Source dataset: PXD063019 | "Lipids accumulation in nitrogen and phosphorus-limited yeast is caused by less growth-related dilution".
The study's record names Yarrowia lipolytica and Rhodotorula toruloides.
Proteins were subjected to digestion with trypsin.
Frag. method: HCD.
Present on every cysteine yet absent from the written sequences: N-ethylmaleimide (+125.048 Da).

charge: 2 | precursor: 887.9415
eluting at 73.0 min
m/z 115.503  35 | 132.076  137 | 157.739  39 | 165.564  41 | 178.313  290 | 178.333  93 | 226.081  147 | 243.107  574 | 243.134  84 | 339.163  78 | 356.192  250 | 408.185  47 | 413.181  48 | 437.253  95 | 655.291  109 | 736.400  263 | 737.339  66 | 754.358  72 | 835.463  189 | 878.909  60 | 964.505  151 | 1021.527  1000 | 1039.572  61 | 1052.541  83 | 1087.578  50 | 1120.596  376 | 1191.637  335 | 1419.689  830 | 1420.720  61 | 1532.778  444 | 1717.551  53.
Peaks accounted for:
226.081  b2-NH3
243.107  b2
243.134  internal EI
339.163  b3-NH3
356.192  b3
437.253  y3
655.291  b5
736.400  y6
737.339  b6-NH3
754.358  b6
835.463  y7
964.505  y8
1021.527  y9
1120.596  y10
1191.637  y11
1419.689  y12
1532.778  y13
Candidates:
#1 NQICAVGEVGEIYVR (prob. 0.99)
Modified residues: only the fixed ones
Precursor error: -2.0 ppm
Bond coverage: 9 of 14
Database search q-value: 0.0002
Order taken from the database: N1-Q2, G10-I12, Y13-R15